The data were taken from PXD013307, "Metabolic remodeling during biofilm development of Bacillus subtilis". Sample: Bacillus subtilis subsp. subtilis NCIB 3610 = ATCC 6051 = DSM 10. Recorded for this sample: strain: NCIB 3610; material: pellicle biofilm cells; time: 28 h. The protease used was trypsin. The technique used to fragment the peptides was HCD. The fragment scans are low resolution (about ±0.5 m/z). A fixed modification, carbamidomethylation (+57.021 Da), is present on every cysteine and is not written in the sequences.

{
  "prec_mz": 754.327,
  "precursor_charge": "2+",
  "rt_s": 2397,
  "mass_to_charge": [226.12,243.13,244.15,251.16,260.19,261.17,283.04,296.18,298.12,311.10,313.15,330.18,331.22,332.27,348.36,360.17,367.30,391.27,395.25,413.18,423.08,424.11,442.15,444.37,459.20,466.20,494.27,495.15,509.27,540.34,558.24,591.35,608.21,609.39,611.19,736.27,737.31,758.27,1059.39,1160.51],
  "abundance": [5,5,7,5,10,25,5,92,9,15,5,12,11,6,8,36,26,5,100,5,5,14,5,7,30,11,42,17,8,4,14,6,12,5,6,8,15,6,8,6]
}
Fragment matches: 260.19 is y2+ | 391.27 is y3+ | 611.19 is y5+ | 758.27 is y6+ | 1059.39 is y9+ | 1160.51 is y10+ | 243.13 is y2-NH3+ | 330.18 is b3-H2O+
Best match: EAM(+15.99)TGEDFGYMLK, probability 0.90
Formula: C65H98N14O23S2 | Monoisotopic mass: 1506.6371 Da | Explained intensity: 9% | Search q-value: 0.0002 | Residues the ladder does not order: E1-M3, G5-D7, G9-Y10, L12-K13